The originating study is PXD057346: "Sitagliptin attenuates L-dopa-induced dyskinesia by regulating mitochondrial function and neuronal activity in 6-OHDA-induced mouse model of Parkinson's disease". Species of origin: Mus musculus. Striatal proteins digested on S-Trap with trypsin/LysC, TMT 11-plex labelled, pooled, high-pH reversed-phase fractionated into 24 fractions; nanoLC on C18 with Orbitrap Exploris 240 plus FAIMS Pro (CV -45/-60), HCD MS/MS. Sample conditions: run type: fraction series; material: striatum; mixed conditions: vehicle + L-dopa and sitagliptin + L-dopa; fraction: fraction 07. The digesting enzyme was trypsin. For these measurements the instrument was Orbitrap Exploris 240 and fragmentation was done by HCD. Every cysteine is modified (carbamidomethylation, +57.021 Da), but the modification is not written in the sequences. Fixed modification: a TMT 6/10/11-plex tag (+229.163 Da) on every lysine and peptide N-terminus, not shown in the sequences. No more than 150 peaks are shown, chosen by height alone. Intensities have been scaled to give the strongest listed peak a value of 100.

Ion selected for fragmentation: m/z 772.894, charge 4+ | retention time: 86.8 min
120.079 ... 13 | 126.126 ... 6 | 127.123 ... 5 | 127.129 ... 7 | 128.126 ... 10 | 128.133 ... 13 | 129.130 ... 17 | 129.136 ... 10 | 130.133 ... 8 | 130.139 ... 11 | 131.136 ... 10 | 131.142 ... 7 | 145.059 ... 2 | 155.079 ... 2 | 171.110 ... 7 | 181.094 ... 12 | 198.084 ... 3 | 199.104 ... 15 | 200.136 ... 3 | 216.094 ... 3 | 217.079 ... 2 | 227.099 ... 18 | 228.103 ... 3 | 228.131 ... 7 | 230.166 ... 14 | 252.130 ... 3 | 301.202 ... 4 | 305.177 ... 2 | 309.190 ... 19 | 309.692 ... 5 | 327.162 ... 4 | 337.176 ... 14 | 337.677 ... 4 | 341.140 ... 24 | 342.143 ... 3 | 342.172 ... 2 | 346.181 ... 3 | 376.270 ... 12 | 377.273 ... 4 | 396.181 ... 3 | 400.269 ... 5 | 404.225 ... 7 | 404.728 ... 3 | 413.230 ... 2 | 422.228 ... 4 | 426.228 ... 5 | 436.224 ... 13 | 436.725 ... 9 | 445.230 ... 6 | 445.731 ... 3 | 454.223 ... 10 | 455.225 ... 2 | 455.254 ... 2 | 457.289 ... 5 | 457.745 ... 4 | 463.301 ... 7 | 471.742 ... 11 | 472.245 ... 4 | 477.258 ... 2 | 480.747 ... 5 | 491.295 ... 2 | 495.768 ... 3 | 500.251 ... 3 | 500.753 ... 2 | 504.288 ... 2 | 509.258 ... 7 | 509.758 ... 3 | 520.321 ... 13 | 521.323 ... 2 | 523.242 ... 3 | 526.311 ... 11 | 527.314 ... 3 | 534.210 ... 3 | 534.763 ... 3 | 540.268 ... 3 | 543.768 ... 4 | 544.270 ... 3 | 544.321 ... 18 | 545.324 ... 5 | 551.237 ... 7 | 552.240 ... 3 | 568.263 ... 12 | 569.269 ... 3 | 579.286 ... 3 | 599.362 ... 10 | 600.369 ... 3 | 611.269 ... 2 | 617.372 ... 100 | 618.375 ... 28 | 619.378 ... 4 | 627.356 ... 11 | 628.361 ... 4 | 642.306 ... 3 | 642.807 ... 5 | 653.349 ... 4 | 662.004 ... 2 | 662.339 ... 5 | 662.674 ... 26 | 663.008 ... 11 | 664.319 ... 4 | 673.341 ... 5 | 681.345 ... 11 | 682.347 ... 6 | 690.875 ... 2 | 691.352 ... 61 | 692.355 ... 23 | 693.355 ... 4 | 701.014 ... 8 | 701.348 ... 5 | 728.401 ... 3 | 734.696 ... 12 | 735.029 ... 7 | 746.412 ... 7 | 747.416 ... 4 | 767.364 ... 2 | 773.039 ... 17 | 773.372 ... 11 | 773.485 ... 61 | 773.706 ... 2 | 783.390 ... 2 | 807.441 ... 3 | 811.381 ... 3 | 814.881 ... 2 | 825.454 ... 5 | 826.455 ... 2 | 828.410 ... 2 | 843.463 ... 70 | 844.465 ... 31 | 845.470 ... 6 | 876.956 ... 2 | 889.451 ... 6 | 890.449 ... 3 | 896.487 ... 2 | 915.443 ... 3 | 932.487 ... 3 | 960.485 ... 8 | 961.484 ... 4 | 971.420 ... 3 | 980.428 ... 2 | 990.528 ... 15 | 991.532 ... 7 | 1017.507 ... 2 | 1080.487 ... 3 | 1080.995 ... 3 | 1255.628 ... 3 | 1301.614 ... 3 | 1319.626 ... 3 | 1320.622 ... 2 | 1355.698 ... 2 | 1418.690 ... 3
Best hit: AVGSM[+15.9949]PTAGSAGSVPENLNLFPEPGSK (99%)
Molecular formula: C129[13C]8H220N32[15N]2O44S | Calculated mass: 3087.5952 Da | Share of listed intensity explained: 70% | Bonds covered: 17 of 26 | Protein: Stromal membrane-associated protein 2 (Smap2, Q7TN29) | Location: 227-253 | Order not fixed by the main ion series: P6-T7, S10-S13, P15-L20
Peak labels:
imm(F): 120.08
tag reporter: 126.13
tag reporter: 127.12
tag reporter: 127.13
tag reporter: 128.13
tag reporter: 128.13
tag reporter: 129.13
tag reporter: 129.14
tag reporter: 130.13
tag reporter: 130.14
tag reporter: 131.14
tag reporter: 131.14
int GS: 145.06
int PG: 155.08
int PT-CO: 171.11
int PT-H2O: 181.09
int AGS-H2O: 198.08
int PT: 199.10
int NL-CO: 200.14
int AGS: 216.09
int PE: 227.10
int PE isotope: 228.10
int NL: 228.13
intact tag: 230.17
b1: 301.20
y4²⁺: 309.19
y4²⁺ isotope: 309.69
int PTAG: 327.16
int PEN: 341.14
int PEN isotope: 342.14
int NLN: 342.17
y1: 376.27
y1 isotope: 377.27
b2: 400.27
y6-H2O²⁺: 413.23
int PENL: 454.22
int PENL isotope: 455.23
int NLNL: 455.25
b3: 457.29
y2: 463.30
int NLFP: 472.25
y7²⁺: 495.77
y3: 520.32
y3 isotope: 521.32
b4-H2O: 526.31
b4-H2O isotope: 527.31
b4: 544.32
b4 isotope: 545.32
int PENLN: 568.26
int PENLN isotope: 569.27
y4-H2O: 599.36
y4-H2O isotope: 600.37
y4: 617.37
y4 isotope: 618.38
y4 2nd isotope: 619.38
b5-CH4SO: 627.36
b5-CH4SO isotope: 628.36
b5-H2O: 673.34
int PENLNL: 681.35
int PENLNL isotope: 682.35
b5: 691.35
b5 isotope: 692.36
b5 2nd isotope: 693.36
y5-H2O: 728.40
y5: 746.41
y5 isotope: 747.42
y6-H2O: 825.45
y6-H2O isotope: 826.46
y6: 843.46
y6 isotope: 844.47
y6 2nd isotope: 845.47
y14-NH3²⁺: 876.96
b7: 889.45
b7 isotope: 890.45
b8-CH4SO: 896.49
a8: 932.49
b8: 960.49
b8 isotope: 961.48
y7: 990.53
y7 isotope: 991.53
b9: 1017.51
b13-CH4SO: 1255.63
b13-H2O: 1301.61
b13: 1319.63
b13 isotope: 1320.62
b14: 1418.69